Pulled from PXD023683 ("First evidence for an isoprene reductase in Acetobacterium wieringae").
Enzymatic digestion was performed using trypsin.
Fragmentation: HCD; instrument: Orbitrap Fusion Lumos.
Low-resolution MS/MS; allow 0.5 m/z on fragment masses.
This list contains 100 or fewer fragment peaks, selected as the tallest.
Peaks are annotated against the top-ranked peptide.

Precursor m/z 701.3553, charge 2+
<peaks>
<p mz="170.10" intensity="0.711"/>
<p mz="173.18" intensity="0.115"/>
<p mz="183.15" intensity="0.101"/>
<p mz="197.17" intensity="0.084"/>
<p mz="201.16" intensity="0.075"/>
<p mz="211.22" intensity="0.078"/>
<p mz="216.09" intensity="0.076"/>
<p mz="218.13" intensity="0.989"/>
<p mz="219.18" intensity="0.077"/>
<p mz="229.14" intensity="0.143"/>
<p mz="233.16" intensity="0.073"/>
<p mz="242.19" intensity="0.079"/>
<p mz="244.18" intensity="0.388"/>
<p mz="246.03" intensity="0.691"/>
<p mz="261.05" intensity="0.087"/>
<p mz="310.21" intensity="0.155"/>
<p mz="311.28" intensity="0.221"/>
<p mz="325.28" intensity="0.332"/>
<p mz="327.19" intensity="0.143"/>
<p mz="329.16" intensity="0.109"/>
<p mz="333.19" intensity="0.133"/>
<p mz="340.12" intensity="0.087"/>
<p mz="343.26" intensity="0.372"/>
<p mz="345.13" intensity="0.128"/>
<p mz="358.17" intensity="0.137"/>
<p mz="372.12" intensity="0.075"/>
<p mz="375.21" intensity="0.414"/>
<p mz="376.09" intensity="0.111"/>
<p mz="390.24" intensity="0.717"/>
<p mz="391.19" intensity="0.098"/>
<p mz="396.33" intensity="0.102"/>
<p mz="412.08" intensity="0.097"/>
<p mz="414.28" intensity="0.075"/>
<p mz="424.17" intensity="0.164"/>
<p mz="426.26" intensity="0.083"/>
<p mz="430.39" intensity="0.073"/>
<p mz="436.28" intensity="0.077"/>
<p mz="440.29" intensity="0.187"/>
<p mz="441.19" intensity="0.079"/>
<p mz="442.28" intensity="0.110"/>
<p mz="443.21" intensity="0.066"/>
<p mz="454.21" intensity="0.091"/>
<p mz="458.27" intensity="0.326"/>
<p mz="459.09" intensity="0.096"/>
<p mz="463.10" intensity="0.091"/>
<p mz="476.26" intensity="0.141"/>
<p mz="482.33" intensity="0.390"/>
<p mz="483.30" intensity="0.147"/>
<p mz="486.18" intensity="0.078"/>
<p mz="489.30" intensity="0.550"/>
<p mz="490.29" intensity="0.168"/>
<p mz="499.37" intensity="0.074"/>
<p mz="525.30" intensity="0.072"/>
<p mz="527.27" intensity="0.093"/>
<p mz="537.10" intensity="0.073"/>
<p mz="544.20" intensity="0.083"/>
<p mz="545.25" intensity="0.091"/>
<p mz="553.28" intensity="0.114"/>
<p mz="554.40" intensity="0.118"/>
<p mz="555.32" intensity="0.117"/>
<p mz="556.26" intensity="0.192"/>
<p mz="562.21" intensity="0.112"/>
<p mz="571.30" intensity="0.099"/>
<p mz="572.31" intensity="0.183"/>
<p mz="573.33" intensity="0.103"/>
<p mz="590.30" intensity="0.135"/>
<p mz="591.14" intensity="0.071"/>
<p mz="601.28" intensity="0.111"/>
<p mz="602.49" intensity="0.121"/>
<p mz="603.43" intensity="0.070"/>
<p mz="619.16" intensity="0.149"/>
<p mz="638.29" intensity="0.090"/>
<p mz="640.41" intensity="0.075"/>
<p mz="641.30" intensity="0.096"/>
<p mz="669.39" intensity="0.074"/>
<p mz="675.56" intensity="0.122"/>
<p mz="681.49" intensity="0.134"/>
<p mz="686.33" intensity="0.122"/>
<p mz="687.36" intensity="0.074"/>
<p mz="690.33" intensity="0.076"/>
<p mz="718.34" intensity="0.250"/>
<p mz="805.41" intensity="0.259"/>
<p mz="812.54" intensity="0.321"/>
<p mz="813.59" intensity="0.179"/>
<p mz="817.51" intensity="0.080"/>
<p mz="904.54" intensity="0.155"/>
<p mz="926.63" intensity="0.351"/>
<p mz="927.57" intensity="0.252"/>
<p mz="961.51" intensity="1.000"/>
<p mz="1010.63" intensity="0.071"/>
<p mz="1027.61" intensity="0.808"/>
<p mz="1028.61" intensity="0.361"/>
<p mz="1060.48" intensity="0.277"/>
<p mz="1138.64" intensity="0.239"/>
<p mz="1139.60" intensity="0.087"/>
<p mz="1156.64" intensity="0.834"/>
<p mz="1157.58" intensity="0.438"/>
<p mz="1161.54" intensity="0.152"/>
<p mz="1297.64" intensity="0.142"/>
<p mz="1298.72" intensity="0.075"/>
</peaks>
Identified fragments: y3 = 333.19, y4 = 390.24, y5 = 489.30, y6 = 602.49, y8 = 812.54, y9 = 926.63, y10 = 1027.61, y11 = 1156.64, b2 = 246.03, b3 = 375.21, b4 = 476.26, b5 = 590.30, y2-NH3 = 201.16, y4-H2O = 372.12, y10-NH3 = 1010.63, y11-H2O = 1138.64, b2-NH3 = 229.14, b3-NH3 = 358.17, b4-H2O = 458.27, b5-H2O = 572.31, b6-NH3 = 686.33, a5 = 562.21, y2 or a2 = 218.13, b3 iso1 = 376.09, y4 iso1 = 391.19, y5 iso1 = 490.29, y8 iso1 = 813.59, y9 iso1 = 927.57, y10 iso1 = 1028.61, y11 iso1 = 1157.58
Suggested sequence: NMETNIPIVGDAK (confidence 99%)
Modified residues: none
Monoisotopic mass: 1400.6970 Da
Share of listed intensity explained: 47%
Bonds covered: 8 of 12
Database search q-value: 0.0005
Order taken from the database: N1-M2, I6-P7, D11-K13